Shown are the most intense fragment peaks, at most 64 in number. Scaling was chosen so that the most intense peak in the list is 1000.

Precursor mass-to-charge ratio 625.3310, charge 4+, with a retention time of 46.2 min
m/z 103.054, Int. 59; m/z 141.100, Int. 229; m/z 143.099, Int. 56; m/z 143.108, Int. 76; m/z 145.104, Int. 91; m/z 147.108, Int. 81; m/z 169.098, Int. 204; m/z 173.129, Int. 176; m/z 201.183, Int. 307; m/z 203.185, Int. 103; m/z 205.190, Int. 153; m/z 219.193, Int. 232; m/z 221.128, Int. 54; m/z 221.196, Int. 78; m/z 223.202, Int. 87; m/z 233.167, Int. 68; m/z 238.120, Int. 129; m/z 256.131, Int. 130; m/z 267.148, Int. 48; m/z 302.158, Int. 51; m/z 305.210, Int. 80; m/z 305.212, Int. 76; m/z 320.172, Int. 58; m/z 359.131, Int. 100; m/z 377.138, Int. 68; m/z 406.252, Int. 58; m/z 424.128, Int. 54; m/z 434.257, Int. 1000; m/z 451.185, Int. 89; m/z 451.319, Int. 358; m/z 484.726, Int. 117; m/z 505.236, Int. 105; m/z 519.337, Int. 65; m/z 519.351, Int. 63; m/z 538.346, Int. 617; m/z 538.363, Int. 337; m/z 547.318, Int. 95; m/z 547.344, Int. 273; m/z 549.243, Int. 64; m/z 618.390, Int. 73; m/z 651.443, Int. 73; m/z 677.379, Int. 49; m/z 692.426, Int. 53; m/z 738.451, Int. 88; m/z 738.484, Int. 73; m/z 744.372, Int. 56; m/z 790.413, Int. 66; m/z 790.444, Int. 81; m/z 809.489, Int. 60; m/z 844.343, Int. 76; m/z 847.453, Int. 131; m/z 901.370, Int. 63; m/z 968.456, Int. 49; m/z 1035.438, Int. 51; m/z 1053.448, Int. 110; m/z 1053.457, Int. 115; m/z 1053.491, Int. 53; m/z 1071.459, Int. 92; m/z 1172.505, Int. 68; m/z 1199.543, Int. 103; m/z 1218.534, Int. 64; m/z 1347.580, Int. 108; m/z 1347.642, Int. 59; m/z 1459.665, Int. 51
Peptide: DYVEAHEAVGENK(+304.21)VDSK(+304.21)
Posterior probability: 60%
Also possible: none close
Measured neutral mass: 2497.295 Da
Peak assignments: 305.21 [intact tag]; 451.32 [y(1)]; 538.35 [y(2)]; 844.34 [b(7)]; 1053.46 [b(10)-H2O]; 1071.46 [b(10)]

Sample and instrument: Source species: Arachis hypogaea. Sample details: run type: fraction series; material: shell; extract: high-pH reversed-phase peptide fraction; itraq channels: mixed treatment conditions. enzyme=trypsin. These spectra were measured on TripleTOF 5600.